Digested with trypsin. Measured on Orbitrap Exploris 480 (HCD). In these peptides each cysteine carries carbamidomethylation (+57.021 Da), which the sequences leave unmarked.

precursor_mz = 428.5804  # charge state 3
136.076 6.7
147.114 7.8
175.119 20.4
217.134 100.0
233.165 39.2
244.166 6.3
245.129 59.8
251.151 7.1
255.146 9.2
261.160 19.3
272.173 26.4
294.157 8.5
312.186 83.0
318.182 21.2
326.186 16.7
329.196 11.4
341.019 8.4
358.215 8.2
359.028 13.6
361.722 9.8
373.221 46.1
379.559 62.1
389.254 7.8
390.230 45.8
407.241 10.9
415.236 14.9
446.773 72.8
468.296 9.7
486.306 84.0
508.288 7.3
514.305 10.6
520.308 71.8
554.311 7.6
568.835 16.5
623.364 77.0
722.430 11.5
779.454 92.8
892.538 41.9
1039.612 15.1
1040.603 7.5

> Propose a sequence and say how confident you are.
FPFLGVHLTPR
Conf.: high

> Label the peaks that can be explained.
175.119: y1, 217.134: a2, 233.165: internal FL-28, 245.129: b2, 251.151: internal HL, 255.146: y2-17, 261.160: internal FL, 272.173: y2, 294.157: internal GVH, 312.186: y5^2, 318.182: internal FLG, 358.215: internal PFL, 361.722: y6^2, 373.221: y3, 379.559: y10^3, 390.230: y7^2, 407.241: internal LGVH, 415.236: internal PFLG, 446.773: y8^2, 468.296: y4-18, 486.306: y4, 514.305: internal PFLGV, 520.308: y9^2, 568.835: y10^2, 623.364: y5, 722.430: y6, 779.454: y7, 892.538: y8, 1039.612: y9